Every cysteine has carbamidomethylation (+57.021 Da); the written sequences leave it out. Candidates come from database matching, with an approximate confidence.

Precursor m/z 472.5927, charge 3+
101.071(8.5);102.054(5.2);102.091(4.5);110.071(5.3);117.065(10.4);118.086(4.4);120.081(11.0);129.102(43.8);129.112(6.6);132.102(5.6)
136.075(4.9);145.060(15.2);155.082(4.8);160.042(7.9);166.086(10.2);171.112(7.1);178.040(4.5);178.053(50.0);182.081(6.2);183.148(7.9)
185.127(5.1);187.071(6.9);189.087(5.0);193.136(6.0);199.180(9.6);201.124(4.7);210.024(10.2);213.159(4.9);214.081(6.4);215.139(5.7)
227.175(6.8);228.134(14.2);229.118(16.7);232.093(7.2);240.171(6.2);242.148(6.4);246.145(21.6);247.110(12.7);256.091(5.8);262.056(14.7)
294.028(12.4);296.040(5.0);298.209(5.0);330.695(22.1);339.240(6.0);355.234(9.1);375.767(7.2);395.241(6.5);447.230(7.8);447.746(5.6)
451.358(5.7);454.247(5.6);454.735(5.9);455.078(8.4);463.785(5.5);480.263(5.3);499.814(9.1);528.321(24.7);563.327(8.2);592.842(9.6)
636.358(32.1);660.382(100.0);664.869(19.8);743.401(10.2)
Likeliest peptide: SGSEGPLKPGARIF
Confidence: very high, 99%
Mods: none; Elemental formula: C63H102N18O19; Mass error: -0.4 ppm; Intensity explained: 41%; Backbone bonds with an ion: 8 of 13; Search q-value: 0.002; Source protein: Collagen alpha-1(XVIII) chain (COL18A1, P39060); Taxon: Homo sapiens; Observed mass: 1414.756 Da; Order taken from the database: P6-K8, G10-I13
Marked peaks:
101.071(8.5) <none>;102.054(5.2) <imm E>;102.091(4.5) <none>;110.071(5.3) <none>;117.065(10.4) <a2>;118.086(4.4) <none>;120.081(11.0) <imm F>;129.102(43.8) <none>;129.112(6.6) <imm R>;132.102(5.6) <none>
136.075(4.9) <none>;145.060(15.2) <b2>;155.082(4.8) <none>;160.042(7.9) <none>;166.086(10.2) <y1>;171.112(7.1) <none>;178.040(4.5) <none>;178.053(50.0) <none>;182.081(6.2) <none>;183.148(7.9) <none>
185.127(5.1) <none>;187.071(6.9) <none>;189.087(5.0) <none>;193.136(6.0) <none>;199.180(9.6) <none>;201.124(4.7) <none>;210.024(10.2) <none>;213.159(4.9) <none>;214.081(6.4) <b3-H2O>;215.139(5.7) <none>
227.175(6.8) <none>;228.134(14.2) <none>;229.118(16.7) <none>;232.093(7.2) <b3>;240.171(6.2) <none>;242.148(6.4) <none>;246.145(21.6) <none>;247.110(12.7) <none>;256.091(5.8) <none>;262.056(14.7) <none>
294.028(12.4) <none>;296.040(5.0) <none>;298.209(5.0) <none>;330.695(22.1) <y6++>;339.240(6.0) <PLK internal>;355.234(9.1) <none>;375.767(7.2) <none>;395.241(6.5) <none>;447.230(7.8) <none>;447.746(5.6) <none>
451.358(5.7) <none>;454.247(5.6) <none>;454.735(5.9) <none>;455.078(8.4) <none>;463.785(5.5) <none>;480.263(5.3) <none>;499.814(9.1) <y9++>;528.321(24.7) <y10++>;563.327(8.2) <y5>;592.842(9.6) <y11++>
636.358(32.1) <y12++>;660.382(100.0) <y6>;664.869(19.8) <y13++>;743.401(10.2) <none>

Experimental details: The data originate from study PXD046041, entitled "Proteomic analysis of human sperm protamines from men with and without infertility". organism=Homo sapiens. The study assesses protamine isoforms and post-translational modifications in human sperm to find how they differ in infertile men with reduced sperm motility or low sperm count. Sperm from fertile normozoospermic men, infertile asthenozoospermic men and infertile oligoasthenoteratozoospermic men were analysed by top-down and bottom-up LC-MS. These bottom-up runs digest gel-isolated protamine bands with trypsin, chymotrypsin or elastase. Experimental condition: material: sperm; extract: acid-extracted protamines, gel bands of protamine 1 and 2. Protein cleavage by chymotrypsin. Acquisition was done on Orbitrap Fusion Lumos.